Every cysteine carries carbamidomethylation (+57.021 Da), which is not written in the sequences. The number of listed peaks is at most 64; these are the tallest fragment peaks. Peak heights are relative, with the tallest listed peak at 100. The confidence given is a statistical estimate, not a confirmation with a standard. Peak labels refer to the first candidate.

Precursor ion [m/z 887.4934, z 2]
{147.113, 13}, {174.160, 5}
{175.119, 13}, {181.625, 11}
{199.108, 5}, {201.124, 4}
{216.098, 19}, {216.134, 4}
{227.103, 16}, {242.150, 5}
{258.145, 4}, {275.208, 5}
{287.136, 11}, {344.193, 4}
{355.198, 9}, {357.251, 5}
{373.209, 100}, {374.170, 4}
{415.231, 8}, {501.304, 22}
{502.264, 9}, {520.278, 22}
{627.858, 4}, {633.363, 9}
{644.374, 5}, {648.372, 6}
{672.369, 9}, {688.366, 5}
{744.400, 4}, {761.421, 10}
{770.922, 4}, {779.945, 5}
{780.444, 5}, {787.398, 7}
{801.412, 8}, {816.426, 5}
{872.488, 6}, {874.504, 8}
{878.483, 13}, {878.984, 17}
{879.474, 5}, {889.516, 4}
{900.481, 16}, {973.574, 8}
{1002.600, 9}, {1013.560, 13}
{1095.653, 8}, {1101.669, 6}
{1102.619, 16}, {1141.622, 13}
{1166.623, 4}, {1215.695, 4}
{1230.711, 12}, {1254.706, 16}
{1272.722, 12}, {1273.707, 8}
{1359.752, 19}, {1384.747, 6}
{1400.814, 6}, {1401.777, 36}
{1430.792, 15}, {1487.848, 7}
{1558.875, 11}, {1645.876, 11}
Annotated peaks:
147.113: y1
199.108: b2-NH3
216.098: internal SQ
216.134: b2
227.103: internal PE
242.150: internal IQ
258.145: y2-H2O
287.136: internal SQA
344.193: b3
355.198: y3-H2O
373.209: y3
374.170: internal FPE
415.231: b4
502.264: b5
520.278: y4
627.858: b12²⁺
633.363: y5
644.374: a7
672.369: b7
744.400: y6-NH3
761.421: y6
770.922: y14-H2O²⁺
801.412: b8
872.488: a9
874.504: y7
878.483: precursor-H2O²⁺
878.984: precursor-NH3²⁺
900.481: b9
973.574: y8
1013.560: b10
1102.619: y9
1141.622: b11
1215.695: y10
1254.706: b12
1272.722: y11
1359.752: y12
1384.747: b13-NH3
1401.777: b13
1430.792: y13
1645.876: y15
ID: KSQASGIEVIQLFPEK, probability 99%
Modified residues: none; Chemical formula: C80H132N20O25; Precursor error: +2.8 ppm; Measured neutral mass: 1772.972 Da

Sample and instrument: Derived from Cricetulus griseus. Sample conditions: strain: CHO-K1GS (non-antibody producing); material: cell pellet; medium: CD FortiCHO with 4 mM L-glutamine; treatment: cycloheximide before harvest; dose: 100 µg/ml for 5 min; time: 96 h (exponential phase). Protease: trypsin. The instrument was Orbitrap Eclipse, and the fragmentation method was HCD.